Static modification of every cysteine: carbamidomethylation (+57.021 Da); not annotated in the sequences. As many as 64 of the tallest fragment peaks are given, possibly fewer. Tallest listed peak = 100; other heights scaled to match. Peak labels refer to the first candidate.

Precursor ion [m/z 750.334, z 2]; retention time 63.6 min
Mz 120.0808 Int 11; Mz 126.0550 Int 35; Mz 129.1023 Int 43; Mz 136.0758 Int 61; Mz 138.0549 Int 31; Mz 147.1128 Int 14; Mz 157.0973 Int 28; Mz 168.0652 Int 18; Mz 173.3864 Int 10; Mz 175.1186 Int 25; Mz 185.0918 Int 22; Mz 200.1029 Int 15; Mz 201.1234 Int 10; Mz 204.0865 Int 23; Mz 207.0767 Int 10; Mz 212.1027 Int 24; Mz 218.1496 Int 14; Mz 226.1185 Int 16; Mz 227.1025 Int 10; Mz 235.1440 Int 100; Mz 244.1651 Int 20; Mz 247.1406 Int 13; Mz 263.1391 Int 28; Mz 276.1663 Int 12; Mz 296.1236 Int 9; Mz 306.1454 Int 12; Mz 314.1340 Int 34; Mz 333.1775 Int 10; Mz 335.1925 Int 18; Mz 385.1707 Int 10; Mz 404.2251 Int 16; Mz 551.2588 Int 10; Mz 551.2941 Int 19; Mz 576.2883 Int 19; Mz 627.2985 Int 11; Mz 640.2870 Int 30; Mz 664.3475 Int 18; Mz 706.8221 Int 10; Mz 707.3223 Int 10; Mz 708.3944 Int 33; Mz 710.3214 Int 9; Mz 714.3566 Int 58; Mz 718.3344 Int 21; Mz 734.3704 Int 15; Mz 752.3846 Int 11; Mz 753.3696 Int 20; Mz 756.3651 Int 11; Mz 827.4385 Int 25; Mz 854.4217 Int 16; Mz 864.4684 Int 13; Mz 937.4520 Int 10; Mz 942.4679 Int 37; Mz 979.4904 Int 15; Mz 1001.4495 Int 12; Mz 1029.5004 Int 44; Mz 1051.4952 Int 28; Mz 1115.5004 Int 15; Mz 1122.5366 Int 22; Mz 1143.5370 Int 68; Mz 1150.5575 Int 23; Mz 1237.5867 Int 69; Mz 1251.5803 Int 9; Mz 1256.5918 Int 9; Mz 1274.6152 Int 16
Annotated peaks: 120.0808 (Imm-F) | 157.0973 (a2) | 175.1186 (y1) | 185.0918 (b2) | 296.1236 (b3-H2O) | 314.1340 (b3) | 385.1707 (b4) | 576.2883 (y5-CH4SO) | 640.2870 (y5) | 706.8221 (y12++) | 707.3223 (y12++ iso1) | 718.3344 (p-CH4SO++) | 753.3696 (y6) | 854.4217 (y7) | 937.4520 (y8-CH4SO) | 1001.4495 (y8) | 1051.4952 (y9-CH4SO) | 1115.5004 (y9) | 1122.5366 (y10-CH4SO) | 1251.5803 (y11-CH4SO)
Putative peptide: SPEANM(ox)TLGNFM(ox)R (prob. 0.99)
Backbone bonds with an ion: 9 of 12

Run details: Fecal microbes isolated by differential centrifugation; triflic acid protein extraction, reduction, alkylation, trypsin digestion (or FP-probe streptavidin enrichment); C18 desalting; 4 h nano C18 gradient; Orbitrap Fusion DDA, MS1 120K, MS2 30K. Sample details: organism: human gut microbiota; material: fecal microbes (stool). The digestion used trypsin. Acquisition details: instrument Orbitrap Fusion, fragmentation HCD.